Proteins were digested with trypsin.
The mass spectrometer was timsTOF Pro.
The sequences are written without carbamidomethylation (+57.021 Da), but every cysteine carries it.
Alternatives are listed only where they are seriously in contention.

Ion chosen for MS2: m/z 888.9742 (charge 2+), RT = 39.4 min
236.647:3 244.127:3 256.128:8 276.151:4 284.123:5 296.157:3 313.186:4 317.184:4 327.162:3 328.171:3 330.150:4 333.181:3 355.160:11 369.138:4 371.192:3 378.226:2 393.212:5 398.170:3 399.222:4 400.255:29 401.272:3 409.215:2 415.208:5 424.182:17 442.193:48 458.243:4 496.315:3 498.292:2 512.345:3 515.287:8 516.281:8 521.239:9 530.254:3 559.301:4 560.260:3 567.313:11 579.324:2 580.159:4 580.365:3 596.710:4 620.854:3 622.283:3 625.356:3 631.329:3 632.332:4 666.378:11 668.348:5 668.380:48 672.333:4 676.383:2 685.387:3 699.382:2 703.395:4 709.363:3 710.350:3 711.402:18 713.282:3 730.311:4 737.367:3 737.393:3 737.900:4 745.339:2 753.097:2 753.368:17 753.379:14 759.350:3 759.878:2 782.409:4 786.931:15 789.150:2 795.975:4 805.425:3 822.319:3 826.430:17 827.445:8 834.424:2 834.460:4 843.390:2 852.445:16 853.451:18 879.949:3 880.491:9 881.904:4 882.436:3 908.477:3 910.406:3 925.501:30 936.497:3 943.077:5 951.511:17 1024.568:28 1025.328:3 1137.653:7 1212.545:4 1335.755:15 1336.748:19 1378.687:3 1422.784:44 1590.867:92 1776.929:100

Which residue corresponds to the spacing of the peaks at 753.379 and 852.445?
For a gap of 99.066, the match is valine (V), with residue mass 99.068.

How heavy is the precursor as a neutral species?
By the relation M = (m/z − 1.00728) × 2, M is 1775.934 Da.

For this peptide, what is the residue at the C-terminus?
Lysine, symbol K.

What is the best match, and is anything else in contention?
  ADPASPTLVVDPVDPGVK (confidence 99%)

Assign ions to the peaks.
400.255: y4
515.287: y5 +D
711.402: y7 +PV
826.430: y8 +D
925.501: y9 +V
1024.568: y10 +V
1137.653: y11 +L
1335.755: y13 +PT
668.380: y13^2+
1422.784: y14 +S
1590.867: y16 +PA
853.451: y17^2+ +D
284.123: b3 +ADP
355.160: b4 +A
442.193: b5 +S
753.379: b8 +PTL
852.445: b9 +V
951.511: b10 +V
908.477: y9-NH3
786.931: y16-H2O^2+
424.182: b5-H2O
521.239: b6-H2O
622.283: b7-H2O
256.128: a3
1776.929: parent
399.222: internal-SPTL
567.313: internal-PASPTL
625.356: internal-PTLVVD
1336.748: y13 13C

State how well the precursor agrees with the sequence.
Against the calculated m/z of 888.9725, the error is +1.9 ppm.

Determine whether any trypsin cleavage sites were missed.
There are none.